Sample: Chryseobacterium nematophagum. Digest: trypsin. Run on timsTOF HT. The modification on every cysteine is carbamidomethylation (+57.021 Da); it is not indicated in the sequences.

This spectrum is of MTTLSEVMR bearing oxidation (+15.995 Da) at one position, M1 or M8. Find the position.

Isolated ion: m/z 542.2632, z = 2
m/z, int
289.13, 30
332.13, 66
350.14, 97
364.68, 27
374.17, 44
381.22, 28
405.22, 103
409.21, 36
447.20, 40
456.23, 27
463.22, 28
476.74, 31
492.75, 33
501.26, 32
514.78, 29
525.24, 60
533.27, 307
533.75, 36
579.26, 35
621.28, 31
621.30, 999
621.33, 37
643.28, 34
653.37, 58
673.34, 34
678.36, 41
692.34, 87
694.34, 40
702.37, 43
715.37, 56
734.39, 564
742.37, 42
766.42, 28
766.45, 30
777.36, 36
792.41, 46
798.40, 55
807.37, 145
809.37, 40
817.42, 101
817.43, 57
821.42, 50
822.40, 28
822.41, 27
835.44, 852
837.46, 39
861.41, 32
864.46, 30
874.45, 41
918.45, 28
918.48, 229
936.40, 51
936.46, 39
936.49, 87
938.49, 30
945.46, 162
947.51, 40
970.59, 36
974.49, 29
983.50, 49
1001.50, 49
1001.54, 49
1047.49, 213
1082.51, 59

Placement on M1 fits y5 at 621.30, y6 at 734.39 and y7 at 835.44; placement on M8 does not. The modification resides on M1; written in full, M[Oxidation]TTLSEVMR.

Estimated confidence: 0.99
Assigned peaks:
289.13  y2-NH3
332.13  b3-H2O
350.14  b3
405.22  y3
409.21  y7-H2O 2+
463.22  b4
533.27  precursor-H2O 2+
533.75  precursor-NH3 2+
621.30  y5
734.39  y6
817.42  y7-H2O
835.44  y7
918.48  y8-H2O
936.49  y8